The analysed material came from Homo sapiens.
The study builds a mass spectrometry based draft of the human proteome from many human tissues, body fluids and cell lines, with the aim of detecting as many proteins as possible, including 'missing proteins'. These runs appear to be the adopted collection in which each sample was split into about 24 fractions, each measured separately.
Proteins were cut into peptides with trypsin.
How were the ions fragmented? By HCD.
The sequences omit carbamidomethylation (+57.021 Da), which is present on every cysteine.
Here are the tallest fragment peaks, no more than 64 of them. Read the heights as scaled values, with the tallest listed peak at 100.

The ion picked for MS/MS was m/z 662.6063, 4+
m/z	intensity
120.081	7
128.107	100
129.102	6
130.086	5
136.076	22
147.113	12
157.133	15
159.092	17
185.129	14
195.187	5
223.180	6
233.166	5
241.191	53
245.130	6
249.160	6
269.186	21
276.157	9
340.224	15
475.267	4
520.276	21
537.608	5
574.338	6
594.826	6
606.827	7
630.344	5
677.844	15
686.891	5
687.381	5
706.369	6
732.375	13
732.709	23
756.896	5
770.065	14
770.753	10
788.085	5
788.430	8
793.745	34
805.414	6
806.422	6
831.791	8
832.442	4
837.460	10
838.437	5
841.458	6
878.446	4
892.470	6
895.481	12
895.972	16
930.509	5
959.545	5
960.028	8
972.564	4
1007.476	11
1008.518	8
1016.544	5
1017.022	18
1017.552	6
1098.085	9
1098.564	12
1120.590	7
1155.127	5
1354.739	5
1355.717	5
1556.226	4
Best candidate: (+42.01)-LLALYNQGHIKPHIDSVWPFEK
Conf.: 99%
Elemental formula: C126H187N31O32
Calculated monoisotopic mass: 2646.3958 Da
Matched intensity: 67%
Bond coverage: 13 of 21
From protein: Synaptic vesicle membrane protein VAT-1 homolog (VAT1, Q99536)
Position in protein: 345-366
Neutral mass: 2646.396 Da
Annotated peaks: 128.11 -> a1, 241.19 -> a2, 793.75 -> y20^3+, 732.71 -> y18^3+ isotope, 136.08 -> immonium Y, 269.19 -> b2, 520.28 -> y4, 159.09 -> immonium W, 340.22 -> b3, 157.13 -> int LA-CO, 677.84 -> y11^2+, 185.13 -> int LA, 770.07 -> y19^3+, 732.38 -> y18^3+, 147.11 -> y1, 895.48 -> y15^2+, 1007.48 -> y8, 276.16 -> y2, 120.08 -> immonium F, 892.47 -> y7, 129.10 -> y1-H2O, 245.13 -> int PF, 805.41 -> y6, 706.37 -> y5, 841.46 -> b7-NH3, 687.38 -> b12-NH3^2+, 1016.54 -> y17^2+, 686.89 -> b12-H2O^2+, 130.09 -> y1-NH3